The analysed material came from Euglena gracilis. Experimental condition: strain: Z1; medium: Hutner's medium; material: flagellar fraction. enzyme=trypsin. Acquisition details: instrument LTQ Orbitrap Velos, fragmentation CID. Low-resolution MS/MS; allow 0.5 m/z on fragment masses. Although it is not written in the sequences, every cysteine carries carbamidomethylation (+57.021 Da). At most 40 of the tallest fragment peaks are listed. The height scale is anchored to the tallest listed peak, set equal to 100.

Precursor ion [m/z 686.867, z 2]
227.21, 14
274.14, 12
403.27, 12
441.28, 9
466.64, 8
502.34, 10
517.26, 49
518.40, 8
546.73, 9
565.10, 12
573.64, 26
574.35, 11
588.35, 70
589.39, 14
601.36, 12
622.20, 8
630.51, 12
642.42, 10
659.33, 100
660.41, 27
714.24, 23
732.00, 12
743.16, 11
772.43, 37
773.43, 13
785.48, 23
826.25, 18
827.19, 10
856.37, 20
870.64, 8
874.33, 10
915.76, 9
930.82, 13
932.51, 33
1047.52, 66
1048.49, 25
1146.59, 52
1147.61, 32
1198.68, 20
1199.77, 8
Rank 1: ILVDCLAANEVR
Assignment confidence: 99%
Modifications: only the fixed ones; Explained intensity: 78%; Protein: Calcineurin B-like protein (S5R7Q0); Observed mass: 1371.719 Da; Residues whose order the peaks leave open: none
Ion assignments: b2 227.21, y2 274.14, y3 403.27, b4 441.28, y8²⁺ 466.64, y4 517.26, y4 M+1 518.40, y5 588.35, y5 M+1 589.39, b5 601.36, y11²⁺ 630.51, y6-NH3 642.42, y6 659.33, y6 M+1 660.41, y7 772.43, y7 M+1 773.43, b7 785.48, b8 856.37, y8 932.51, y9 1047.52, y9 M+1 1048.49, y10 1146.59, y10 M+1 1147.61, b11 1198.68, b11 M+1 1199.77